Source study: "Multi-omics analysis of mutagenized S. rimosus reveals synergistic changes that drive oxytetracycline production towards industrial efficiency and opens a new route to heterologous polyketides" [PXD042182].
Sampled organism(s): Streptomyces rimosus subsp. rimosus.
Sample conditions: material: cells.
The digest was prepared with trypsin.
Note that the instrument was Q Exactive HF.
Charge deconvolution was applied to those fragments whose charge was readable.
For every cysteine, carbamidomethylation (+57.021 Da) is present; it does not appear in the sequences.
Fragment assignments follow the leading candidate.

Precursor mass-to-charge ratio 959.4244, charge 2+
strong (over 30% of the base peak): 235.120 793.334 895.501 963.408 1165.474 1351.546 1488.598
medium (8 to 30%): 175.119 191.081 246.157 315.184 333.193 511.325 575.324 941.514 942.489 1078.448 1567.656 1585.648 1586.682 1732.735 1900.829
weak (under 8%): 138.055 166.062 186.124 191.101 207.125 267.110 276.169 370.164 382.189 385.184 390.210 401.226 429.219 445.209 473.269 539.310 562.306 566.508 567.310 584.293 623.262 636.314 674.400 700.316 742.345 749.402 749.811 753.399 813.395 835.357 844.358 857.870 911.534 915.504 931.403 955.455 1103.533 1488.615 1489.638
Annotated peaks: 175.119 y1, 186.124 b2, 207.125 internal PH-CO, 235.120 internal PH, 276.169 y2, 315.184 b3-H2O, 333.193 b3, 382.189 internal FPH, 390.210 y3, 539.310 a5, 567.310 b5, 623.262 internal PHWSD, 793.334 y13^2+, 835.357 y7, 857.870 y14-H2O^2+, 955.455 b8, 963.408 y8, 1078.448 y9, 1165.474 y10, 1351.546 y11, 1488.598 y12, 1567.656 y13-H2O, 1585.648 y13, 1732.735 y14
Peptide: GKFPHWSDQGNNCNTR
Reliability: 99%
Modifications: only the fixed ones
Molecular formula: C80H116N28O26S
Calculated monoisotopic mass: 1916.8336 Da
Precursor mass error: +0.3 ppm
Explained intensity: 56%
Backbone bonds with an ion: 11 of 15